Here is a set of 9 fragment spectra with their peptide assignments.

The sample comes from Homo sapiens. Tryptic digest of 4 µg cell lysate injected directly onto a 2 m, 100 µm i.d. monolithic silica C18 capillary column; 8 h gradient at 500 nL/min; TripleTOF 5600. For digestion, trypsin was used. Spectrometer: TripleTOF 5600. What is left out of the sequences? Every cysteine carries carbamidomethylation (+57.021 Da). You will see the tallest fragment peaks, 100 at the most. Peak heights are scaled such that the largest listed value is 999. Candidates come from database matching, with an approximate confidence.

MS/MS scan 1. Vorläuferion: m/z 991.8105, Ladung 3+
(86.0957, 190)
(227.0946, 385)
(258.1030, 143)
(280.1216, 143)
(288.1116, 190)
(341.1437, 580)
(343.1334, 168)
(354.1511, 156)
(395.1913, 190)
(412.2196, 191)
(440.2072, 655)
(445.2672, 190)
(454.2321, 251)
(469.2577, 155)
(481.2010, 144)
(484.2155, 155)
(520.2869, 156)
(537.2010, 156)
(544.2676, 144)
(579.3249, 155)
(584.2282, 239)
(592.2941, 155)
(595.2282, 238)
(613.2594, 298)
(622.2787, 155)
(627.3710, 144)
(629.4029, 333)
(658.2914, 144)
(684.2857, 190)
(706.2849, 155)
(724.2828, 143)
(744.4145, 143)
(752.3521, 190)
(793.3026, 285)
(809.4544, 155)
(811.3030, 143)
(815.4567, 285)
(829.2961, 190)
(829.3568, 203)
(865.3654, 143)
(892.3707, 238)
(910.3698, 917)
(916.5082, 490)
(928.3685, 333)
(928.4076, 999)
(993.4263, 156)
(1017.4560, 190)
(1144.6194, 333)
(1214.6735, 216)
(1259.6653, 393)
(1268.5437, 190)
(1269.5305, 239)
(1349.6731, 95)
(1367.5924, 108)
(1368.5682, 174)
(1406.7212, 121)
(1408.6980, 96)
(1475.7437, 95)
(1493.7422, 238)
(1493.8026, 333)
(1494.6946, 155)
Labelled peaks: y6 = 629.4029, y7 +D = 744.4145, y8 +A = 815.4567, y9 +T = 916.5082, y11 +DL = 1144.6194, y12 +D = 1259.6653, y13 +F = 1406.7212, y14 +S = 1493.7422, b9 = 928.4076, b12 +PEN = 1268.5437, b13 +V = 1367.5924, y14-H2O = 1475.7437, b6-H2O = 595.2282, b7-H2O = 724.2828, b8-H2O = 811.3030, b9-H2O = 910.3698, internal PEN = 341.1437, imm L/I = 86.0957
Candidate peptides:
- EPVGDDESVPENVLSFDDLTADALANLK, 90%
Theoretical neutral mass: 2972.4139 Da | Share of listed intensity explained: 41% | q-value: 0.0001 | Protein: Serine--tRNA ligase, cytoplasmic (SARS1, P49591) | Organism: Homo sapiens

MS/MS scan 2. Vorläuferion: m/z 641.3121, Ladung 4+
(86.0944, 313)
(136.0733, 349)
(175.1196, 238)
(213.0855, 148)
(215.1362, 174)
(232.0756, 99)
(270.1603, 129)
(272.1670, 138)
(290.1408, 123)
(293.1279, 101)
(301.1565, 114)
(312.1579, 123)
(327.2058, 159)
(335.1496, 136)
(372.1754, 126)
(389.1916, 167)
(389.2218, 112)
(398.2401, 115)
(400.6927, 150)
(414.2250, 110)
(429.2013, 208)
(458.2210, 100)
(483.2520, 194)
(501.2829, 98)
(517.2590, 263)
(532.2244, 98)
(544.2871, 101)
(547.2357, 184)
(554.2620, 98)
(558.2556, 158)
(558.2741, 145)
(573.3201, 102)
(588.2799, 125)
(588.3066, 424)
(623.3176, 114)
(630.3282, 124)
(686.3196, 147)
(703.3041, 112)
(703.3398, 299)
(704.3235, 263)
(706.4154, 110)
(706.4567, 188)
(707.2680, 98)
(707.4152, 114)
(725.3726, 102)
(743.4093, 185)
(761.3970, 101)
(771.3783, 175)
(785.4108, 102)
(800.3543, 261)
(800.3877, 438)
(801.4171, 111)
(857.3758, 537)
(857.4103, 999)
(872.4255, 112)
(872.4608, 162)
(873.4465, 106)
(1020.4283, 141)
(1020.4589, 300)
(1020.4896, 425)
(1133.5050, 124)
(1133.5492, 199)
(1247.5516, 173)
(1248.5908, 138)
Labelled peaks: y1 +R = 175.1196, y2 +D = 290.1408, y3 +V = 389.2218, y5 +AQ = 588.3066, y6 +D = 703.3398, y7 +P = 800.3877, y7++ = 400.6927, y8 +G = 857.4103, y8++ = 429.2013, y9 +Y = 1020.4896, y10 +L = 1133.5492, b2 +IT = 215.1362, b4 +AQ = 414.2250, b8 = 872.4255, y6-NH3 = 686.3196, y10-H2O++ = 558.2741, b5-H2O = 483.2520, b7-H2O = 725.3726, internal PD = 213.0855, internal CA = 232.0756, internal IEE = 372.1754, internal AVNL = 398.2401, internal QSIE = 458.2210, imm L/I = 86.0944, imm Y = 136.0733
Candidate peptides:
- ITAQSIEELCAVNLYGPDAQVDR, 99%
Theoretical neutral mass: 2561.2432 Da | Share of listed intensity explained: 49% | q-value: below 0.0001 | Protein: DNA-dependent protein kinase catalytic subunit (PRKDC, P78527) | Organism: Homo sapiens

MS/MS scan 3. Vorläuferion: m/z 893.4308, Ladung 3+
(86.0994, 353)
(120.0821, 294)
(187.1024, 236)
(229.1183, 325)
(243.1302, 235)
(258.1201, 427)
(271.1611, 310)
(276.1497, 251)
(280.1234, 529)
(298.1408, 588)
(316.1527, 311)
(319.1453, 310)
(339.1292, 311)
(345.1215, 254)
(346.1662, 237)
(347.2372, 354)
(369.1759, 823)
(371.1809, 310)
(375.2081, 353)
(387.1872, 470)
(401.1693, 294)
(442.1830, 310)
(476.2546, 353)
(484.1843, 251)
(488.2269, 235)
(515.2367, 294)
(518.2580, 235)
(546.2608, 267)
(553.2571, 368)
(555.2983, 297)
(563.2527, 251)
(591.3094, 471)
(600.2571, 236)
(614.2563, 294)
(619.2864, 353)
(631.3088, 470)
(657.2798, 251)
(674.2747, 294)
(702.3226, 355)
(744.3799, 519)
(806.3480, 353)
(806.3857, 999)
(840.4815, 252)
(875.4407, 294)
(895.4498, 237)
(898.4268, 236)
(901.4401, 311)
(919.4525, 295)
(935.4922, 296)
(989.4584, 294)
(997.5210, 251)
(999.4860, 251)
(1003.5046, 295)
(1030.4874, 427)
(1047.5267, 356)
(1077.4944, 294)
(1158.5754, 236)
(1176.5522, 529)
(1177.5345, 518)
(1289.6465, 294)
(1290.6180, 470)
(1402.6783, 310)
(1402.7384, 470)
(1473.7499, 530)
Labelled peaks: y5 = 591.3094, y7 +SQ = 806.3857, y9 +QL = 1047.5267, y10 +E = 1176.5522, y11 +L = 1289.6465, y12 +L = 1402.7384, b2 +[+42.0106]-VS = 229.1183, b3 +S = 316.1527, b4 +A = 387.1872, b5 +Q = 515.2367, b10 = 1077.4944, y6-NH3 = 702.3226, y9-NH3 = 1030.4874, y10-H2O = 1158.5754, b3-H2O = 298.1408, b4-H2O = 369.1759, imm F = 120.0821
Candidate peptides:
- [+42.0106]-VSSAQMGFNLQALLEQLSQDELSK, 90%
Theoretical neutral mass: 2677.3269 Da | Share of listed intensity explained: 34% | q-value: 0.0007 | Protein: NACHT, LRR and PYD domains-containing protein 2 (NLRP2, Q9NX02) | Organism: Homo sapiens

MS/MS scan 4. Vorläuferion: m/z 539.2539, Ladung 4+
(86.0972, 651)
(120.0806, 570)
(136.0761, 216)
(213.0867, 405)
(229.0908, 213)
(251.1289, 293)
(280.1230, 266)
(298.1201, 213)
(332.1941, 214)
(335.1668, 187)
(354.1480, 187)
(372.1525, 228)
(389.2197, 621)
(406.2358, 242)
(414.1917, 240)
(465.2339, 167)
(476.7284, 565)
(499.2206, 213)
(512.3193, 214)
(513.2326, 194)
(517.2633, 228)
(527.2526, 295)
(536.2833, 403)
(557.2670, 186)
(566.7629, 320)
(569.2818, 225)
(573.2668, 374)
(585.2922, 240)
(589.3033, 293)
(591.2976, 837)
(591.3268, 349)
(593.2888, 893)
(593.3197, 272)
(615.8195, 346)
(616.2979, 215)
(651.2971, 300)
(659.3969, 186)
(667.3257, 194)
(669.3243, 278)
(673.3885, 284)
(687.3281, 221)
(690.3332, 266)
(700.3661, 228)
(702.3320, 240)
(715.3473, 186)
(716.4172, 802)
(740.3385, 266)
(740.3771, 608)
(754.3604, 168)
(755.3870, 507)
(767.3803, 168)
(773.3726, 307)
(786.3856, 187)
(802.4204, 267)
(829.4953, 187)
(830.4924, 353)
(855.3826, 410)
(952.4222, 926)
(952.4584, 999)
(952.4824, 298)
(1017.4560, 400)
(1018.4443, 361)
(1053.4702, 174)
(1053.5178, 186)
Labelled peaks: y3 +GQK = 332.1941, y4 +G = 389.2197, y5 +F = 536.2833, y7 +FG = 740.3771, y8 +D = 855.3826, y9 +P = 952.4584, y9++ = 476.7284, y10 +T = 1053.5178, y10++ = 527.2526, b5 = 414.1917, b8 +ATT = 687.3281, b9 +V = 786.3856, b8-H2O = 669.3243, imm L/I = 86.0972, imm F = 120.0806
Candidate peptides:
- IGGDAATTVNNSTPDFGFGGQK, 90%
Theoretical neutral mass: 2153.0025 Da | Share of listed intensity explained: 30% | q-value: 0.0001 | Protein: Far upstream element-binding protein 2 (KHSRP, Q92945) | Organism: Homo sapiens

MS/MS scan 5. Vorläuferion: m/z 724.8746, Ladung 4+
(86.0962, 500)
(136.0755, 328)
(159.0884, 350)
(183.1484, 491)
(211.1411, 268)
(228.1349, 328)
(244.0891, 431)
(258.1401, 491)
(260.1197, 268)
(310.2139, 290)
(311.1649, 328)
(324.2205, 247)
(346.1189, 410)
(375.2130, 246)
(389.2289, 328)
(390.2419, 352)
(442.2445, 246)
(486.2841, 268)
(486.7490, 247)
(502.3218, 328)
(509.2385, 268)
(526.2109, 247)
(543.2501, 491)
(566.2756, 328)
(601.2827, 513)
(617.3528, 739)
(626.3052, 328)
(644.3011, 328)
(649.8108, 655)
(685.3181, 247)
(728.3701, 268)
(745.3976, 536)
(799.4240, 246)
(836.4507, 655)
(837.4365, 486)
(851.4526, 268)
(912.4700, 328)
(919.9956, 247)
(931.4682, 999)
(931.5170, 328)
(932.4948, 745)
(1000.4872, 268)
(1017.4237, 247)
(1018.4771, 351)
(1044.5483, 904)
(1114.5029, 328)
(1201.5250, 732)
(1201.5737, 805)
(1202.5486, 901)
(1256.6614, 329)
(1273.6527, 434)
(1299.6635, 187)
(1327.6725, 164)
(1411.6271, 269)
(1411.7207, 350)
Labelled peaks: y4 = 502.3218, y5 +D = 617.3528, y6 +Q = 745.3976, b8 = 836.4507, b11 +YSD = 1201.5737, b11++ = 601.2827, b12++ +P = 649.8108, b13 +I = 1411.7207, y2-H2O = 258.1401, y6-NH3 = 728.3701, y10-NH3 = 1256.6614, imm L/I = 86.0962, imm Y = 136.0755
Candidate peptides:
- LAIIHCAGYSDPILVQTLWQDIIEK, 90%
Theoretical neutral mass: 2895.5205 Da | Share of listed intensity explained: 29% | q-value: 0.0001 | Protein: Nuclear pore complex protein Nup155 (NUP155, O75694) | Organism: Homo sapiens

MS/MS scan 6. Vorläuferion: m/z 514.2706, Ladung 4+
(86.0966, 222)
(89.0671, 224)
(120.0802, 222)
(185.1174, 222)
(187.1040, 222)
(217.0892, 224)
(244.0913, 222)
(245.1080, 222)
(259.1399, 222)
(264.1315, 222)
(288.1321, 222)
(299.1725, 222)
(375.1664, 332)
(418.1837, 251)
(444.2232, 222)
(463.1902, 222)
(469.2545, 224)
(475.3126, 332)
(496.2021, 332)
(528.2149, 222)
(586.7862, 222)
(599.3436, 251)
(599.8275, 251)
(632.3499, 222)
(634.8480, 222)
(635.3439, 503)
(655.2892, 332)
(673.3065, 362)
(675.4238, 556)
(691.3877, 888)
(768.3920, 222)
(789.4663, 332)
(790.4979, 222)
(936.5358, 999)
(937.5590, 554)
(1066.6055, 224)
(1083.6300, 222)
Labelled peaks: y4 = 475.3126, y6 +SL = 675.4238, y7 +N = 789.4663, y8 +F = 936.5358, y9 +F = 1083.6300, y10++ +N = 599.3436, y11++ +A = 634.8480, y12++ +L = 691.3877, b8 = 673.3065, y9-NH3 = 1066.6055, b8-H2O = 655.2892, b9-H2O = 768.3920, imm L/I = 86.0966, imm F = 120.0802
Candidate peptides:
- AGATSEGVLANFFNSLLSKK, 90%
Theoretical neutral mass: 2053.0844 Da | Share of listed intensity explained: 47% | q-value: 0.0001 | Protein: Cytoplasmic dynein 1 light intermediate chain 1 (DYNC1LI1, Q9Y6G9) | Organism: Homo sapiens

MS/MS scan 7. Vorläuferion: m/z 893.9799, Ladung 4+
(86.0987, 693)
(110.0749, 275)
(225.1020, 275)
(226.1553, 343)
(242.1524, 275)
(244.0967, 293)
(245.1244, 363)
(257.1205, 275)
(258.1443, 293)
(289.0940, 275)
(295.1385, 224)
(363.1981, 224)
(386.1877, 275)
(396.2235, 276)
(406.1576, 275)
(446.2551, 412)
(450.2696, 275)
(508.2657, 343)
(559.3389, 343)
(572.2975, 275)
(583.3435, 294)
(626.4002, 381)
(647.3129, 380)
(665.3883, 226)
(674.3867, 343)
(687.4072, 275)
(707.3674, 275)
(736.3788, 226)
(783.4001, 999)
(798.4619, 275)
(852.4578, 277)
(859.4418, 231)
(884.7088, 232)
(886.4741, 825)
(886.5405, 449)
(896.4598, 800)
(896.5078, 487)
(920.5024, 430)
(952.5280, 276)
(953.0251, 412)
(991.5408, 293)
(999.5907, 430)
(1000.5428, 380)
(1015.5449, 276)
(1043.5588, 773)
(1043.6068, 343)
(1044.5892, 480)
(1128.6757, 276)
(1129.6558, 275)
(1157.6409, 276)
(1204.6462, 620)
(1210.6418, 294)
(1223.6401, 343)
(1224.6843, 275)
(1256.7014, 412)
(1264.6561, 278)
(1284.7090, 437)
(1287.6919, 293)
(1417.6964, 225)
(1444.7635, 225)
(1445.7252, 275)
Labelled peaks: y4 = 446.2551, y5 +L = 559.3389, y6 +Q = 687.4072, y9 +IAQ = 999.5907, y17++ = 952.5280, b7 = 783.4001, b8 +L = 896.5078, b9 +F = 1043.5588, b11 +LQ = 1284.7090, b12 +C = 1444.7635, b22++ = 1287.6919, y2-H2O = 258.1443, y22-H2O++ = 1256.7014, b21-NH3++ = 1210.6418, internal CPK = 386.1877, imm L/I = 86.0987, y17++ isotope = 953.0251
Candidate peptides:
- VRGNLENLFLQCPKPTLQQISHIAQQLGLEK, 90%
Theoretical neutral mass: 3571.9297 Da | Share of listed intensity explained: 34% | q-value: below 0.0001 | Protein: POU domain, class 5, transcription factor 1 (POU5F1, Q01860) | Organism: Homo sapiens

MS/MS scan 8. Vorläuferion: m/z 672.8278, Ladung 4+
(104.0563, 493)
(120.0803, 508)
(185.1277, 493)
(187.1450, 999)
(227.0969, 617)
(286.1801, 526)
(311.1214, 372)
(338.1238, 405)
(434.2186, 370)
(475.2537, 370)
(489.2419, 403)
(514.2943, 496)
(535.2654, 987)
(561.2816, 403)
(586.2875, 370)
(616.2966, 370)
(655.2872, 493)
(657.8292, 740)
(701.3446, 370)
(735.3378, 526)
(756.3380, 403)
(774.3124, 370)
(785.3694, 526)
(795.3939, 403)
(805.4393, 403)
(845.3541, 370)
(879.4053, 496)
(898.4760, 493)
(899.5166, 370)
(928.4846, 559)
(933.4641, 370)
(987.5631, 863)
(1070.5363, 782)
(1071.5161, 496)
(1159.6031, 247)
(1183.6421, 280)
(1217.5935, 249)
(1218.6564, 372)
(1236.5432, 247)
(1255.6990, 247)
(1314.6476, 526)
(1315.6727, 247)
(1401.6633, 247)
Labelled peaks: y3 +MQR = 434.2186, y4 +T = 535.2654, y7 +LLH = 898.4760, y9 +GD = 1070.5363, y10 +F = 1217.5935, y11 +P = 1314.6476, y11++ = 657.8292, y12 +S = 1401.6633, y12++ = 701.3446, y15+++ +PEE = 586.2875, b3 +TLA = 286.1801, y5-NH3 = 655.2872, a2 = 187.1450, imm F = 120.0803
Candidate peptides:
- TLALLAFDSPEESPFGDLLHTMQR, 90%
Theoretical neutral mass: 2687.3265 Da | Share of listed intensity explained: 39% | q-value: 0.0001 | Protein: Glucose-induced degradation protein 8 homolog (GID8, Q9NWU2) | Organism: Homo sapiens

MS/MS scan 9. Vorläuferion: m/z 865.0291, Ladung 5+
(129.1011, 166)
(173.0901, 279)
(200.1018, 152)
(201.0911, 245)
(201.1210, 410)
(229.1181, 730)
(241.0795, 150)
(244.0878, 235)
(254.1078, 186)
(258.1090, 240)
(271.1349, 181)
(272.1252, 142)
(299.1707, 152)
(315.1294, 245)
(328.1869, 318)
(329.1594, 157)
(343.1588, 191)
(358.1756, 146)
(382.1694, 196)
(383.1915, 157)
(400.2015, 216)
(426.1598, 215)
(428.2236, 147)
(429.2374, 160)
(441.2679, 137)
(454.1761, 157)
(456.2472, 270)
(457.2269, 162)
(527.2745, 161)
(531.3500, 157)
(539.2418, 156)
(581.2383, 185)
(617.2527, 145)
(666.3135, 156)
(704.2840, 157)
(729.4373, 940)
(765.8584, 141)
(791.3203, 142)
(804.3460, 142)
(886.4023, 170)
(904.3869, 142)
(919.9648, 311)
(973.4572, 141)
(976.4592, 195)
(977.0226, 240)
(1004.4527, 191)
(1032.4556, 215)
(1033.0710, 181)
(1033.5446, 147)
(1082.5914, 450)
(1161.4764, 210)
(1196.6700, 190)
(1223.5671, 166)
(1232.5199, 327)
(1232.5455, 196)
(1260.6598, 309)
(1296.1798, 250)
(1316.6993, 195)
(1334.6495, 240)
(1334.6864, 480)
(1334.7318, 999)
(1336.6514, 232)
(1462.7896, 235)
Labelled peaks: y5 = 531.3500, y7 +PT = 729.4373, y12 = 1334.7318, y18++ = 1033.0710, y19++ +V = 1082.5914, y21++ +DL = 1196.6700, b2 +VE = 229.1181, b3 +V = 328.1869, b4 +E = 457.2269, b5 +C = 617.2527, b6 +S = 704.2840, b7 +S = 791.3203, b9 +LQ = 1032.4556, b11 +EA = 1232.5455, y1-H2O = 129.1011, y12-H2O = 1316.6993, b8-H2O = 886.4023, a2 = 201.1210, internal AGA = 200.1018, internal EAG = 258.1090, internal AAE = 272.1252, internal AVQ = 299.1707, internal AGAD = 315.1294, internal LDN = 343.1588, internal DLVL = 441.2679, internal LLDN = 456.2472
Candidate peptides:
- VEVECSSLQEAVQAAEAGADLVLLDNFKPEELHPTATVLK, 90%
Theoretical neutral mass: 4320.1835 Da | Share of listed intensity explained: 50% | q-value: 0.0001 | Protein: Nicotinate-nucleotide pyrophosphorylase [carboxylating] (QPRT, Q15274) | Organism: Homo sapiens